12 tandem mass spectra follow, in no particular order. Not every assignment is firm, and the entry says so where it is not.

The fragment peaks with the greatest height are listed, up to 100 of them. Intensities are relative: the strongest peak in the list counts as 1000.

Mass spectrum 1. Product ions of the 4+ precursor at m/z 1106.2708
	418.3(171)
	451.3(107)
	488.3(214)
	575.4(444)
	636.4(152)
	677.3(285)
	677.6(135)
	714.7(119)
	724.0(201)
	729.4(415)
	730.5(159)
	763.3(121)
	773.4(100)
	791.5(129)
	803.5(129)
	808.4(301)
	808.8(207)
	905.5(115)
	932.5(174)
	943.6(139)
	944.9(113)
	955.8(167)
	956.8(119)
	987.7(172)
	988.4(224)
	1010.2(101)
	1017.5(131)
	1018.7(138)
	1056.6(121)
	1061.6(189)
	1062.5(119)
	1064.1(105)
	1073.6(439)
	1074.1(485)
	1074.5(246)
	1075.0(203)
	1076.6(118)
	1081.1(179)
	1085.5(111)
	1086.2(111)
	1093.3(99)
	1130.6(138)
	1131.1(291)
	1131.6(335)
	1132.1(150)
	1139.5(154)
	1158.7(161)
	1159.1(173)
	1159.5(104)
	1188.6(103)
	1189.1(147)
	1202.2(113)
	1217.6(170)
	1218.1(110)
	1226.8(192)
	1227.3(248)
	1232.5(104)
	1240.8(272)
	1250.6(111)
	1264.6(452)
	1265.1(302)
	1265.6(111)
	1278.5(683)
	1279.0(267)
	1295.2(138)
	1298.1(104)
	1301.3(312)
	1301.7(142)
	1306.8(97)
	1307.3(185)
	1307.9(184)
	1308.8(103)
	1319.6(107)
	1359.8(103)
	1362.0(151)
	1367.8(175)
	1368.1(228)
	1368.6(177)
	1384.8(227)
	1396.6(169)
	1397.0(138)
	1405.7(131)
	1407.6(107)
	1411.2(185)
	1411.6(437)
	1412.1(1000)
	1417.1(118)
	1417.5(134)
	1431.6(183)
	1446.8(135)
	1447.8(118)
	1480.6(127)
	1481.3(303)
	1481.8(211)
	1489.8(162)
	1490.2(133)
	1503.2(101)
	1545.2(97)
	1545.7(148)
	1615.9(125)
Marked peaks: 488.3 -> y4 | 575.4 -> y5 | 803.5 -> y7 | 932.5 -> y8 | 1061.6 -> y9 | 1446.8 -> y12 | 724.0 -> y12 2+ | 1545.7 -> y13 | 418.3 -> b1 | 729.4 -> b4 | 1615.9 -> b12 | 1073.6 -> b17 2+ | 1301.3 -> b21 2+ | 1384.8 -> b10-H2O | 808.4 -> b12 2+ or b5-H2O | 730.5 -> b4 13C | 1062.5 -> y9 13C | 1447.8 -> y12 13C
Proposed sequence: (+304.21)-LTPLPEDNSMNVDQDGDPSDRM(+15.99)EVQEQEEDISSLIR - 0.60; or (+304.21)-LTPLPEDNSM(+15.99)NVDQDGDPSDRMEVQEQEEDISSLIR - 0.25
Measured neutral mass: 4421.054 Da

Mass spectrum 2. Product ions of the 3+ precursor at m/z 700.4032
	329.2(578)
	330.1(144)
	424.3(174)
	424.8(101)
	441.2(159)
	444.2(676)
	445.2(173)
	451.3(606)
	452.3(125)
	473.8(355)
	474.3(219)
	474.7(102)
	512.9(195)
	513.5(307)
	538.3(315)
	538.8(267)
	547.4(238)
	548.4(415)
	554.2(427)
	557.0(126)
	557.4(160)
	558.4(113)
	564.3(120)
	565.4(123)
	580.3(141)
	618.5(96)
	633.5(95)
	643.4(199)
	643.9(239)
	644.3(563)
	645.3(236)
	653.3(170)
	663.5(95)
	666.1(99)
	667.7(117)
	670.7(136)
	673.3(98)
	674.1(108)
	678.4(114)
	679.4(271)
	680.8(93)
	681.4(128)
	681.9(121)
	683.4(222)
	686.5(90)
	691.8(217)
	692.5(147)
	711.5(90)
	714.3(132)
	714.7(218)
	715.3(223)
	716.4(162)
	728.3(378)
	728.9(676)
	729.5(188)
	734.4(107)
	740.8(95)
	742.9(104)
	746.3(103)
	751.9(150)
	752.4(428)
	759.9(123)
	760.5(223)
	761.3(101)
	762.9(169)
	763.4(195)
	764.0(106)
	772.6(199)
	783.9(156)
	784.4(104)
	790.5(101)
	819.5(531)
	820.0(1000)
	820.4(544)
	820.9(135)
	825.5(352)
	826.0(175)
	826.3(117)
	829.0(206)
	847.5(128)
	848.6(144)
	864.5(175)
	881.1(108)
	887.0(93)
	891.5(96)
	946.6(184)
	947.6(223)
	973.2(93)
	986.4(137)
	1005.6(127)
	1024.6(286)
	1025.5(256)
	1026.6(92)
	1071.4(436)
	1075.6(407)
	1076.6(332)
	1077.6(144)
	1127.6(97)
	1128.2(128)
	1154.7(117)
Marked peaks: 329.2 -> y3 | 444.2 -> y4 | 557.4 -> y5 | 644.3 -> y6 | 715.3 -> y7 | 1024.6 -> y10 | 512.9 -> y10 2+ | 683.4 -> y13 2+ | 826.0 -> y16 2+ | 663.5 -> b4 | 734.4 -> b5 | 847.5 -> b6 | 946.6 -> b7 | 1075.6 -> b8 | 643.4 -> b10 2+ | 728.9 -> b12 2+ | 819.5 -> b14-H2O 2+ or a6 | 445.2 -> y4 13C | 645.3 -> y6 13C | 1076.6 -> b8 13C
Proposed sequence: (+304.21)-SGTLALVEPLVASLDPGR - 0.99
Matched intensity: 29%
Measured neutral mass: 2098.188 Da

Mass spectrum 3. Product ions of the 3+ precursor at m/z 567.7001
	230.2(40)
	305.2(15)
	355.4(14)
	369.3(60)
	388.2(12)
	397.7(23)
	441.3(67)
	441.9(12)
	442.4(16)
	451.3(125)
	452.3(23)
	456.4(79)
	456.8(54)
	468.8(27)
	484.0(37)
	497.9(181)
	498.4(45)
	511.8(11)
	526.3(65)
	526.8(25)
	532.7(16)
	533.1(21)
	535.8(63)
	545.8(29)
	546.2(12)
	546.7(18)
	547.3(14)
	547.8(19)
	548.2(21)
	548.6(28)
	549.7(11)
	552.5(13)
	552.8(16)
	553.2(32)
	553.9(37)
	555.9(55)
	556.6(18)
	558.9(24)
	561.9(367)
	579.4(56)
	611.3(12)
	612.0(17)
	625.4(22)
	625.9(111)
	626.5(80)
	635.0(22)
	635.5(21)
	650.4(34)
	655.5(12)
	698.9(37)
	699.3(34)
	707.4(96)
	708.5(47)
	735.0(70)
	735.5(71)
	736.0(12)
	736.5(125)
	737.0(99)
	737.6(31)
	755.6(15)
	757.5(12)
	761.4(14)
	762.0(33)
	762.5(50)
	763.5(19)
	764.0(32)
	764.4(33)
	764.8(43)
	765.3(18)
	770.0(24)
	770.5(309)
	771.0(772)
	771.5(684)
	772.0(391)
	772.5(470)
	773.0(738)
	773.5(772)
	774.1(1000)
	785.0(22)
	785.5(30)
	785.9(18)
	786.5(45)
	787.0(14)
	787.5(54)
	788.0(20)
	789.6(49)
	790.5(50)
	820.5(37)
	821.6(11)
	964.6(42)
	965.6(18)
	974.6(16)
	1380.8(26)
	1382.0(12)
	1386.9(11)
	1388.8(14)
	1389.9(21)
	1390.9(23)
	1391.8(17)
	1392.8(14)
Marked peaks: 451.3 -> y1 | 579.4 -> y2 | 650.4 -> y3 | 707.4 -> y4 | 820.5 -> y5 | 964.6 -> y7 | 441.3 -> b3 2+ | 497.9 -> b4 2+ | 526.3 -> b5 2+ | 625.9 -> b7 2+ | 452.3 -> y1 13C | 708.5 -> y4 13C | 821.6 -> y5 13C | 965.6 -> y7 13C
Proposed sequence: (+304.21)-K(+304.21)GSLGAQK(+304.21) - 0.90
Matched intensity: 10%
Measured neutral mass: 1700.078 Da

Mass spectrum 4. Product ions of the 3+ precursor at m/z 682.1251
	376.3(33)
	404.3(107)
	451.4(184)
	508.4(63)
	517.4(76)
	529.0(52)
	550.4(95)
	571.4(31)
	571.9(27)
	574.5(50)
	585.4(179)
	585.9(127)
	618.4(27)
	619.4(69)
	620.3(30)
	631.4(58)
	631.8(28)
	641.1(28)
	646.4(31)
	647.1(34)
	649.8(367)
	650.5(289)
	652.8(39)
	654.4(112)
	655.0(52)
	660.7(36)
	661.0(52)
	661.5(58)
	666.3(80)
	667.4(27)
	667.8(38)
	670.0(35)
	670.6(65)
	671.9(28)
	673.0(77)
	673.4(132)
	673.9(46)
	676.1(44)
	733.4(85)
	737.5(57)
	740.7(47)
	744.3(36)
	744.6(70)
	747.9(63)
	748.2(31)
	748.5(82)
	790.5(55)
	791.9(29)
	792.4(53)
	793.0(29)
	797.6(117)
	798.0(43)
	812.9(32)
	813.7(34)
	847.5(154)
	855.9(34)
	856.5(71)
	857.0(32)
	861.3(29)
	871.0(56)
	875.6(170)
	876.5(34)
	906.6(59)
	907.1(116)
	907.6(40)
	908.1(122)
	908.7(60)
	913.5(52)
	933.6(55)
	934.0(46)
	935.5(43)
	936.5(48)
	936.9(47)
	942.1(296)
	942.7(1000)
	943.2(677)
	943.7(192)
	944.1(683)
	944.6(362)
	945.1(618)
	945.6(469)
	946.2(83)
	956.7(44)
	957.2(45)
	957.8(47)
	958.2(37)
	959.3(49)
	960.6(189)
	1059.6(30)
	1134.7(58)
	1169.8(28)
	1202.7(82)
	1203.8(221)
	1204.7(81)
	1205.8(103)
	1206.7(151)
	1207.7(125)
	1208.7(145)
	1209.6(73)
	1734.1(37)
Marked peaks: 451.4 -> y1 | 550.4 -> y2 | 875.6 -> y5 | 654.4 -> y6 2+ | 737.5 -> b1 | 1169.8 -> b2 | 585.4 -> b2 2+ | 748.2 -> b5 2+ | 797.6 -> b6 2+ | 876.5 -> y5 13C
Proposed sequence: (+304.21)-K(+304.21)K(+304.21)PVEVK(+304.21) - 0.80
Measured neutral mass: 2043.353 Da

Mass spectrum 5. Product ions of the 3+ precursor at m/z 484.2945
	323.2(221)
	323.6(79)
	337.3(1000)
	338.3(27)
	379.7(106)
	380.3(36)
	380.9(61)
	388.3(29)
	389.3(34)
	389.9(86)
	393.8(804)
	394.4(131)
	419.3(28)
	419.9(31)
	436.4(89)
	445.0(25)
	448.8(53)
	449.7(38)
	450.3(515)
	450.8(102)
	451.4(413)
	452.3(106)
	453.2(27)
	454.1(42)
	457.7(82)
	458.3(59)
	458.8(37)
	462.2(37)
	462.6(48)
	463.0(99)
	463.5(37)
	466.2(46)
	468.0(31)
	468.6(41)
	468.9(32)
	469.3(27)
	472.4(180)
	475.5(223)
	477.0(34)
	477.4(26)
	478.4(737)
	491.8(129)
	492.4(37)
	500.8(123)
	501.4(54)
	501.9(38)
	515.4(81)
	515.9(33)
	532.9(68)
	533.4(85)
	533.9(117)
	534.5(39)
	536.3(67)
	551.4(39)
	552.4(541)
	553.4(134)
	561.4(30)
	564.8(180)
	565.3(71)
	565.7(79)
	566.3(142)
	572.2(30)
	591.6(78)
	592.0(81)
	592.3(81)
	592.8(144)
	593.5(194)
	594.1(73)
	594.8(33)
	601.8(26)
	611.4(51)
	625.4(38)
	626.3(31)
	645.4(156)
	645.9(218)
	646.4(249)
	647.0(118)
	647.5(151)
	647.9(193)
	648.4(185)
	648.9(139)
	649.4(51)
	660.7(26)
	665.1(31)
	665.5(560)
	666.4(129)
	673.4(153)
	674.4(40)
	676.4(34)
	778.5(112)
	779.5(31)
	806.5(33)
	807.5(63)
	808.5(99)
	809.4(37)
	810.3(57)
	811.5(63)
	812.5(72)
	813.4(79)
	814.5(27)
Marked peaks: 552.4 -> y2 | 665.5 -> y3 | 778.5 -> y4 | 389.9 -> y4 2+ | 536.3 -> b2 | 673.4 -> b3 | 337.3 -> b3 2+ | 393.8 -> b4 2+ | 450.3 -> b5 2+ | 500.8 -> b6 2+ | 645.4 -> a3 | 478.4 -> parent-H2O 3+ | 553.4 -> y2 13C | 666.4 -> y3 13C | 674.4 -> b3 13C | 779.5 -> y4 13C
Proposed sequence: (+304.21)-C(+57.02)AHILTK(+304.21) - 0.95
Matched intensity: 44%
Measured neutral mass: 1449.862 Da

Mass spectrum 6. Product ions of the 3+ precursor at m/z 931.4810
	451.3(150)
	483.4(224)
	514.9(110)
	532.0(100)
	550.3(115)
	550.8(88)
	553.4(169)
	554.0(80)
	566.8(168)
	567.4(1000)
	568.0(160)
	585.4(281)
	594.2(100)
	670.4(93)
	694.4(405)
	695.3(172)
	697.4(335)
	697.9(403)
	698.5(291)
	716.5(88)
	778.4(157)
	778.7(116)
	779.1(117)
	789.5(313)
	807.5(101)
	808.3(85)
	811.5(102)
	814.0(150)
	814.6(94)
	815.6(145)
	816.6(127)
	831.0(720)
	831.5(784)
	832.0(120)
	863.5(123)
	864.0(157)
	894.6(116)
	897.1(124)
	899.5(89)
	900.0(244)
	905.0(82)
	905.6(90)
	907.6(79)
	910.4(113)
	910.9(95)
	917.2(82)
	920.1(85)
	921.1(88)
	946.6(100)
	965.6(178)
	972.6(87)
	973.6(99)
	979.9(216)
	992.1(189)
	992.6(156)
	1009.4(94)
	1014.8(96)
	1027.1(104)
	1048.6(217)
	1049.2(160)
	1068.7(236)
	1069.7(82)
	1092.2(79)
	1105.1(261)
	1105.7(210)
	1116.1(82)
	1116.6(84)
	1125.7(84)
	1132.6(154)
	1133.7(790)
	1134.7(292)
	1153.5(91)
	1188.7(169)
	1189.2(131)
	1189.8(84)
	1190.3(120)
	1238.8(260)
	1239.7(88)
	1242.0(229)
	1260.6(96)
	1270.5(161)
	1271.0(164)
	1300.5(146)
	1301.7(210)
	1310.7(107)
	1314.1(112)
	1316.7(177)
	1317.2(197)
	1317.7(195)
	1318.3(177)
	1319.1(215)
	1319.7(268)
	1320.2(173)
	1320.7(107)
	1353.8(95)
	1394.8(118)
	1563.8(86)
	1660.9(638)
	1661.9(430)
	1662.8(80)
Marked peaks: 694.4 -> y6 | 807.5 -> y7 | 894.6 -> y8 | 1153.5 -> y11 | 1300.5 -> y12 | 1660.9 -> y15 | 831.0 -> y15 2+ | 716.5 -> b4 | 815.6 -> b5 | 946.6 -> b6 | 1132.6 -> b8 | 697.4 -> b10 2+ | 789.5 -> y7-H2O | 695.3 -> y6 13C | 1661.9 -> y15 13C
Proposed sequence: (+304.21)-LALNVMADNFVFDGSSLPADVHR - 0.90
Matched intensity: 21%
Measured neutral mass: 2791.421 Da

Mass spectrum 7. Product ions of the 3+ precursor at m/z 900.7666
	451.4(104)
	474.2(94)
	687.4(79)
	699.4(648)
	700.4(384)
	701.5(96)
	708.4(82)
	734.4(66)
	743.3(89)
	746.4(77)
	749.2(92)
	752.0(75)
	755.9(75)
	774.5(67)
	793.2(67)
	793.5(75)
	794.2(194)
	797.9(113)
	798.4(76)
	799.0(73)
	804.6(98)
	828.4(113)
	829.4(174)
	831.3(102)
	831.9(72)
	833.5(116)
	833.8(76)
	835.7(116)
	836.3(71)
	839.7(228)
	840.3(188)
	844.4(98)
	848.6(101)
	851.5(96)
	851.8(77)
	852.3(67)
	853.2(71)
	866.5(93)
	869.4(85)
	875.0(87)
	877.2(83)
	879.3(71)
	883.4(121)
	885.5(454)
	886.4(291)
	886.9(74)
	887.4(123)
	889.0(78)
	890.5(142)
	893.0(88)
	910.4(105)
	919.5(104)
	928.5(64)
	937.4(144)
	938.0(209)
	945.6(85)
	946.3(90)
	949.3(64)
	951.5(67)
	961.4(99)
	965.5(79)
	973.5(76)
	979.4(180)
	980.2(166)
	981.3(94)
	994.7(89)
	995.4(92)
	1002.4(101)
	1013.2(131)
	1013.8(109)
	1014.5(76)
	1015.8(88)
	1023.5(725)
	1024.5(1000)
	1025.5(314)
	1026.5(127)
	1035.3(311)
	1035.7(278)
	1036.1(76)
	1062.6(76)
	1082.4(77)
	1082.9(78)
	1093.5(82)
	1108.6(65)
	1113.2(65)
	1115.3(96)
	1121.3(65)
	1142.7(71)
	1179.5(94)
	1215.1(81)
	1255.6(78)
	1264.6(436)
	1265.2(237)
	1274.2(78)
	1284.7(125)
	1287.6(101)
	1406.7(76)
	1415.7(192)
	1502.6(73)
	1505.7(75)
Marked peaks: 474.2 -> y4 | 699.4 -> y6 | 828.4 -> y7 | 885.5 -> y8 | 839.7 -> y14 2+ | 910.4 -> b5 | 1023.5 -> b6 | 844.4 -> b11 2+ | 937.4 -> b13 2+ | 995.4 -> y9-H2O or a6 | 700.4 -> y6 13C | 886.4 -> y8 13C
Proposed sequence: (+304.21)-EDVDFLPYMSWQGEPQEAVR - 0.90
Matched intensity: 25%
Measured neutral mass: 2699.278 Da

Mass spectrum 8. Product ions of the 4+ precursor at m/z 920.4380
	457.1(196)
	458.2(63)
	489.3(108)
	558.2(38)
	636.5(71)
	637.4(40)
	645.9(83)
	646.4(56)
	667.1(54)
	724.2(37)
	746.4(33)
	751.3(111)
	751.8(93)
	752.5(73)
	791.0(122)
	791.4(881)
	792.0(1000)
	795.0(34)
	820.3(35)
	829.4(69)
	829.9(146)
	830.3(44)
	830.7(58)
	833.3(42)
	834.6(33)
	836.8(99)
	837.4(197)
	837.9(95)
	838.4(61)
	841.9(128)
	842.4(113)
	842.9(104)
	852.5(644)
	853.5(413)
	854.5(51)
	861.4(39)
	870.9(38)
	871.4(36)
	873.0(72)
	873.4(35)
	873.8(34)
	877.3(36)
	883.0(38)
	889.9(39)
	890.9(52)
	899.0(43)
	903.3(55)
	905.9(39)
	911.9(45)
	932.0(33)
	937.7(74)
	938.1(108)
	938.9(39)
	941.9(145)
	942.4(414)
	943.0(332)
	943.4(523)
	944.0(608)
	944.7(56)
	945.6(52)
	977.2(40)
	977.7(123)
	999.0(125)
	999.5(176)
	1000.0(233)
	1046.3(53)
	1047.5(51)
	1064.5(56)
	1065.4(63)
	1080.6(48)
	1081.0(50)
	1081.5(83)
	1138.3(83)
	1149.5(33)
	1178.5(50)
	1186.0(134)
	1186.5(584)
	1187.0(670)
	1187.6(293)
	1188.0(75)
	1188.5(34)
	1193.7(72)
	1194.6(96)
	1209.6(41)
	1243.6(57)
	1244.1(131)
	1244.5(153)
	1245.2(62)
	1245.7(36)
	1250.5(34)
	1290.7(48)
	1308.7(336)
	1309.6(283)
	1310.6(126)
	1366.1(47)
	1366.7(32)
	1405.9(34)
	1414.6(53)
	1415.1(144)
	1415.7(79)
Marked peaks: 837.4 -> y15 2+ | 942.4 -> y17 2+ | 999.5 -> y18 2+ | 1080.6 -> y19 2+ | 1186.5 -> y21 2+ | 791.4 -> y21 3+ | 1244.1 -> y22 2+ | 943.4 -> y25 3+ | 636.5 -> b3 | 751.3 -> b4 | 852.5 -> b5 | 1193.7 -> b8 | 841.9 -> b12 2+ | 1290.7 -> b9-H2O | 489.3 -> y4 or b2 | 853.5 -> b5 13C
Proposed sequence: (+304.21)-AIFDTPDEDPNYNPLPEERPGGFAWGEGQR - 0.90
Matched intensity: 34%
Measured neutral mass: 3677.723 Da

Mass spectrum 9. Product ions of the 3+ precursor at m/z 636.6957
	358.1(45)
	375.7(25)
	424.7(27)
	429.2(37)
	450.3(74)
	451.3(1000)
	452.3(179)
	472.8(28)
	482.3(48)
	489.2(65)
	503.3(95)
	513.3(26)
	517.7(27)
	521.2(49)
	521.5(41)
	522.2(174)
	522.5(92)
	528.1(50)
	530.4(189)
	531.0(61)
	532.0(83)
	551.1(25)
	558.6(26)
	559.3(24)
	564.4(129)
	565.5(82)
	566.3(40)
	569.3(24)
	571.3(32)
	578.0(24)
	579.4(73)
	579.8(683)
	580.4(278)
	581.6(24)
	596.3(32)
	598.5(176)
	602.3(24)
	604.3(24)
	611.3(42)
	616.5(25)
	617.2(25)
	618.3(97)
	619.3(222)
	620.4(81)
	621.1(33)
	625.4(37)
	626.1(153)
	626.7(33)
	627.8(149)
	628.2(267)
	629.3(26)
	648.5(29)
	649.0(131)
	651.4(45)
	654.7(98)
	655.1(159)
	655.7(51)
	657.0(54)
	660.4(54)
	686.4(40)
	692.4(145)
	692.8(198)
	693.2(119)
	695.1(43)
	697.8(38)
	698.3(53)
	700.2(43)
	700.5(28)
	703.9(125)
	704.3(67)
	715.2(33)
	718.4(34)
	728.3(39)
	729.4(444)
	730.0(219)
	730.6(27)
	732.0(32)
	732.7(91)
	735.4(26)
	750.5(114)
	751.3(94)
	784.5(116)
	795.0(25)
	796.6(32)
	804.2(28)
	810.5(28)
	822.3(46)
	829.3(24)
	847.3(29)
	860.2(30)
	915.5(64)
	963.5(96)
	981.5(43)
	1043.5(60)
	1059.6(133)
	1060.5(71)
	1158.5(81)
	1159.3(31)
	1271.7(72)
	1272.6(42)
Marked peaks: 451.3 -> y1 | 750.5 -> y3 | 728.3 -> b3 | 1059.6 -> b6 | 530.4 -> b6 2+ | 1158.5 -> b7 | 579.8 -> b7 2+ | 1271.7 -> b8 | 619.3 -> y2-H2O | 700.5 -> a3 | 620.4 -> y2-H2O 13C | 1060.5 -> b6 13C | 1159.3 -> b7 13C | 1272.6 -> b8 13C
Proposed sequence: (+304.21)-FIYESDVLWK(+304.21) - 0.99
Matched intensity: 31%
Measured neutral mass: 1907.065 Da

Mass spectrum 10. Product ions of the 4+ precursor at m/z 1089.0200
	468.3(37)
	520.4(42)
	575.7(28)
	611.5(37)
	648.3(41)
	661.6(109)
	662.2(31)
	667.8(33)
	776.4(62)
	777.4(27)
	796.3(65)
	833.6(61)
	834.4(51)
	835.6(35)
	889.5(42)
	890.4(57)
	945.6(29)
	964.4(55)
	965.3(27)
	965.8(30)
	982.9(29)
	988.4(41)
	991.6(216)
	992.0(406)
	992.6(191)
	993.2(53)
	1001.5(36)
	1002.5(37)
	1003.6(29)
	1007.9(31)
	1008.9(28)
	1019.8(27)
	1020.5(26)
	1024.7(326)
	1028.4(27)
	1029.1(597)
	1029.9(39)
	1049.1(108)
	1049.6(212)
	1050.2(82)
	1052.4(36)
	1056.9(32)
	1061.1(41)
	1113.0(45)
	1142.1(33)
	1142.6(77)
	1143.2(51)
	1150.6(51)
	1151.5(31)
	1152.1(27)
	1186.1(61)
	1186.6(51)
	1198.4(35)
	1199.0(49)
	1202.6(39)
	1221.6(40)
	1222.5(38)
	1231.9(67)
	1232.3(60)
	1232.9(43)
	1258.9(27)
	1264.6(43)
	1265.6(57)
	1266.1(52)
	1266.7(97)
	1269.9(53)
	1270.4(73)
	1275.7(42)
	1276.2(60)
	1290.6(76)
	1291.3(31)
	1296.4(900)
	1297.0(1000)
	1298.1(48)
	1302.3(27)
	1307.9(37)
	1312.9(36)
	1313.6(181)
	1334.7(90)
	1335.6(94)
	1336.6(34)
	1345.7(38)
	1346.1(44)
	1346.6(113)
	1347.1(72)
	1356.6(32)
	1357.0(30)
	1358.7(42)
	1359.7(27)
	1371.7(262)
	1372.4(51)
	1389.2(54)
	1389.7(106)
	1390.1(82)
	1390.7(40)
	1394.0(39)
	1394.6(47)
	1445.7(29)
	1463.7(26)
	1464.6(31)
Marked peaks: 520.4 -> y4 | 648.3 -> y5 | 776.4 -> y6 | 889.5 -> y7 | 1002.5 -> y8 | 1264.6 -> y10 | 991.6 -> y14 2+ | 1296.4 -> y33 3+ | 468.3 -> b4 | 1463.7 -> b15 | 777.4 -> y6 13C | 1003.6 -> y8 13C
Proposed sequence: (+42.01)-AEPQPPSGGLTDEAALSC(+57.02)C(+57.02)SDADPSTK(+304.21)DFLLQQTMLR - 0.99
Matched intensity: 18%
Measured neutral mass: 4352.051 Da

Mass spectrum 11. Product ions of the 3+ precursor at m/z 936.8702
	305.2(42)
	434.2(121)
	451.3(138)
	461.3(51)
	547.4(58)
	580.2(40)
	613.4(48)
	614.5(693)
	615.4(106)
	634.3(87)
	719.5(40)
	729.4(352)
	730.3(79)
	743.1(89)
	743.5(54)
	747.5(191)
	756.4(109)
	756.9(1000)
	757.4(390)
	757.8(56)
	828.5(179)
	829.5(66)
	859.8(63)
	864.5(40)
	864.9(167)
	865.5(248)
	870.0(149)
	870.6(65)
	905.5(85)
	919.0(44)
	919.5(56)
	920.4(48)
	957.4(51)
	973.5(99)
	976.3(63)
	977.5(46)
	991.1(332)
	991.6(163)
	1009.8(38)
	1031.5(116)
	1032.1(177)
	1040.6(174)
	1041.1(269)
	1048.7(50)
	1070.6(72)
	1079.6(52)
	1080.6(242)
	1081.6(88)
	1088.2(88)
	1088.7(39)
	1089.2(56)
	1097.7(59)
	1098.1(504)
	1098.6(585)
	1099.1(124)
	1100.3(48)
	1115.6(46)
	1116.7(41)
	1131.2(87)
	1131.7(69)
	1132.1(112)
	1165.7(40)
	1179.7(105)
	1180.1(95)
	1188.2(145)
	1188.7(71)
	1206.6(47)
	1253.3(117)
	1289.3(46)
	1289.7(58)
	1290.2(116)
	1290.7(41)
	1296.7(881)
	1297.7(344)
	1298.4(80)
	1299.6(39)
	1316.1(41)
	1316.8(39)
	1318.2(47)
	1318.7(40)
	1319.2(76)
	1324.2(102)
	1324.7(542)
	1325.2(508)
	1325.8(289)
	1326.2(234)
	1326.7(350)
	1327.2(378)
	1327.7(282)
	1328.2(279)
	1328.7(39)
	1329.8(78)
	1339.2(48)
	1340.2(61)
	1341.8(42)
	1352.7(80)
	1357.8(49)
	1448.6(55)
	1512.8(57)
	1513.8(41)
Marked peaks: 451.3 -> y1 | 614.5 -> y2 | 729.4 -> y3 | 828.5 -> y4 | 1070.6 -> y6 | 1296.7 -> y8 | 864.9 -> y9 2+ | 1088.2 -> y12 2+ | 1132.1 -> y13 2+ | 1188.2 -> y14 2+ | 434.2 -> b1 | 547.4 -> b2 | 634.3 -> b3 | 747.5 -> b4 | 1080.6 -> b6 | 756.9 -> b7 2+ | 870.0 -> b9 2+ | 991.1 -> b11 2+ | 1040.6 -> b12 2+ | 1098.6 -> b13 2+ | 719.5 -> a4 | 1031.5 -> y11 2+ or b12-H2O 2+ | 615.4 -> y2 13C | 730.3 -> y3 13C | 829.5 -> y4 13C | 1081.6 -> b6 13C | 1297.7 -> y8 13C
Proposed sequence: (+304.21)-EISLWFK(+304.21)PEELVDYK(+304.21) - 0.99
Matched intensity: 45%
Measured neutral mass: 2807.589 Da

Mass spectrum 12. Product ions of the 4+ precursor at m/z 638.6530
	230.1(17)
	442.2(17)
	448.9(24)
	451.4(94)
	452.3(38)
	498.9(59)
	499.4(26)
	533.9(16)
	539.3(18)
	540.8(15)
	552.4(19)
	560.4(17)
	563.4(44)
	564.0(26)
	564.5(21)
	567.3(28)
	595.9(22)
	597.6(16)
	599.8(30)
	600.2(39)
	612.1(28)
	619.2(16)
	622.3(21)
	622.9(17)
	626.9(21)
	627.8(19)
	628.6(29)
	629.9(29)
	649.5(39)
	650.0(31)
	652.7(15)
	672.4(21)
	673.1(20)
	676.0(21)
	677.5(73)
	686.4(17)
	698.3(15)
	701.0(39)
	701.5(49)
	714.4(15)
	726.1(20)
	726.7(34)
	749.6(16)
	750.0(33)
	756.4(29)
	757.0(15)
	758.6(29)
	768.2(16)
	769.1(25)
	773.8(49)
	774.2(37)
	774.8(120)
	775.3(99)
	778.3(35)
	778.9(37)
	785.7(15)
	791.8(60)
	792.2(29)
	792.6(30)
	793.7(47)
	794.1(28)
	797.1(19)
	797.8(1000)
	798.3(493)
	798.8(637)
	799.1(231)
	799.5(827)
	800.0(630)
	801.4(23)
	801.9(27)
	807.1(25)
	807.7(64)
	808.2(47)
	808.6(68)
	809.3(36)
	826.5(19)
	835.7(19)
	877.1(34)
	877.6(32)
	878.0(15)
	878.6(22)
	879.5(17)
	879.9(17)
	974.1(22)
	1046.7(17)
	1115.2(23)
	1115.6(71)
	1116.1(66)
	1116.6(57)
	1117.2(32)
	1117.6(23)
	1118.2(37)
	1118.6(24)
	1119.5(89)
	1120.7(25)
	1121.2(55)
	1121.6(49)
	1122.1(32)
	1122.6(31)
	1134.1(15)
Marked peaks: 451.4 -> y1 | 677.5 -> y6 2+ | 452.3 -> y1 13C
Proposed sequence: (+304.21)-AYINK(+304.21)VEELK(+304.21)K(+304.21) - 0.90
Matched intensity: 3%
Measured neutral mass: 2550.583 Da

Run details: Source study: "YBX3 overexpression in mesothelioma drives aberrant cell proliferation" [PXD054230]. Sample origin: Homo sapiens. The digestion used trypsin. The measurements used Orbitrap Fusion Lumos as the mass spectrometer and CID for fragmentation. Fragment tolerance: 0.5 m/z.